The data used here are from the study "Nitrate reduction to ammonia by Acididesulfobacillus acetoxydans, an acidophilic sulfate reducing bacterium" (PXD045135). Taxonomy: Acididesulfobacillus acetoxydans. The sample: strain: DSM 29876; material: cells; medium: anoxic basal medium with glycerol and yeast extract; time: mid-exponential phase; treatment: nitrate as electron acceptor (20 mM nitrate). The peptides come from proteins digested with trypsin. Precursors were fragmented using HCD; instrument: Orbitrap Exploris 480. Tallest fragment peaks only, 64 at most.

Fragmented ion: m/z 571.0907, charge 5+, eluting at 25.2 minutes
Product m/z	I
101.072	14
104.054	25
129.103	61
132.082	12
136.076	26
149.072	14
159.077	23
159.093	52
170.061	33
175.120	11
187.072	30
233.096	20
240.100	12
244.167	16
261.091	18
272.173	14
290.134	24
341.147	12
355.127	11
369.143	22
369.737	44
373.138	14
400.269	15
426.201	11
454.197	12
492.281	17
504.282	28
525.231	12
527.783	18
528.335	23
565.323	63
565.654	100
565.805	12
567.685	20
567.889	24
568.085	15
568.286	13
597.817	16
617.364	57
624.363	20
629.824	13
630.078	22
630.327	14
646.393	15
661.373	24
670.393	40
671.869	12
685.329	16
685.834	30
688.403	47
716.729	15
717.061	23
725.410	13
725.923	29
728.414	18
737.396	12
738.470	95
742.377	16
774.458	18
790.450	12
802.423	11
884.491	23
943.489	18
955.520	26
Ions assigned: [(175.120, "y1 +R"), (272.173, "y2 +P"), (400.269, "y3 +K"), (528.335, "y4 +Q"), (738.470, "y6 +PL"), (369.737, "y6++"), (716.729, "y18+++"), (802.423, "y20+++ +EQ"), (290.134, "a2"), (567.685, "prec-NH3^5"), (101.072, "immonium Q"), (104.054, "immonium M"), (136.076, "immonium Y"), (159.093, "immonium W"), (567.889, "prec-NH3^5 isotope"), (568.085, "prec-NH3^5 2nd isotope"), (568.286, "prec-NH3^5 3rd isotope"), (717.061, "y18+++ isotope")]
Candidates, best first: {"WMEEQYDSLKEGKFDQVPLQKPR": 0.90}
Elemental formula: C128H195N33O39S; Error: +5.6 ppm; Backbone bonds with an ion: 7 of 22; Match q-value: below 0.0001; Protein: CRISPR-associated protein APE2256 (DEACI_0431, A0A8S0WQR9); Protein positions: 371-393; Protein's organism: Acididesulfobacillus acetoxydans; Order not fixed by the main ion series: W1-E3, E4-Q5, Y6-V17, P18-L19